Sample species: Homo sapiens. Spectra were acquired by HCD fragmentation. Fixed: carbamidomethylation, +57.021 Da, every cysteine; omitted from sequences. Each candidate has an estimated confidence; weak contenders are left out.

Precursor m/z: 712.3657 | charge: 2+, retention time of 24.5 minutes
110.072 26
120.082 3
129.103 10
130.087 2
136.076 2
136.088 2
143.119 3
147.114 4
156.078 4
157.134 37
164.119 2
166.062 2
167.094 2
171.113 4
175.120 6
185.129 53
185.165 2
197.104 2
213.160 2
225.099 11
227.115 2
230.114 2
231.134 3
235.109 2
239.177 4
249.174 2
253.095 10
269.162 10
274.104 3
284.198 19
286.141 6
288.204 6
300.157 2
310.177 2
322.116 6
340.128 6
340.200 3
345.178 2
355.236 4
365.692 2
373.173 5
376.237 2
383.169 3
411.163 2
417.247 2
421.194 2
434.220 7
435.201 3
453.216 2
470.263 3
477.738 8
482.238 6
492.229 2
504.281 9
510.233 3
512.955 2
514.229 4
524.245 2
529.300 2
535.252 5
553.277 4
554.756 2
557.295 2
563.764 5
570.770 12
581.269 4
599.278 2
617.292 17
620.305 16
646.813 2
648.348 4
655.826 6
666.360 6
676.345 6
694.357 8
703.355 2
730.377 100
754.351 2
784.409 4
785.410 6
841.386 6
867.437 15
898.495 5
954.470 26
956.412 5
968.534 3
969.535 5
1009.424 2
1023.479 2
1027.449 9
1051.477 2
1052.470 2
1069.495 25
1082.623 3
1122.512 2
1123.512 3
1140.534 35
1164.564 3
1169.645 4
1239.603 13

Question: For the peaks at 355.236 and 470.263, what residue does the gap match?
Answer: The observed gap, 115.027, agrees with the residue mass of aspartate (D), 115.027.

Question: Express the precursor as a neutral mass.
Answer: A neutral mass of 1422.717 Da follows from (m/z − 1.00728) × 2.

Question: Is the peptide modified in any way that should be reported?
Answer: No, none.

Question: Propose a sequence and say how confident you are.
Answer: ALVADSHPESERI - confident

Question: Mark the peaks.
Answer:
288.204 y2
417.247 y3
504.281 y4
730.377 y6
365.692 y6++
867.437 y7
434.220 y7++
954.470 y8
477.738 y8++
1069.495 y9
535.252 y9++
1140.534 y10
570.770 y10++
1239.603 y11
620.305 y11++
185.129 b2
284.198 b3
355.236 b4
470.263 b5
557.295 b6
694.357 b7
646.813 b12++
1051.477 y9-H2O
1052.470 y9-NH3
1123.512 y10-NH3
676.345 b7-H2O
157.134 a2
529.300 a6
666.360 a7
703.355 parent-H2O++
143.119 int VA-CO
171.113 int VA
185.165 int LV-CO
197.104 int SH-CO
213.160 int LV
225.099 int SH
274.104 int ADS
286.141 int VAD
322.116 int DSH-H2O
340.128 int DSH
373.173 int VADS
411.163 int ADSH
599.278 int PESER
110.072 imm(H)

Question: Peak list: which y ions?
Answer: y2, y3, y4, y6, y7, y8, y9, y10 and y11.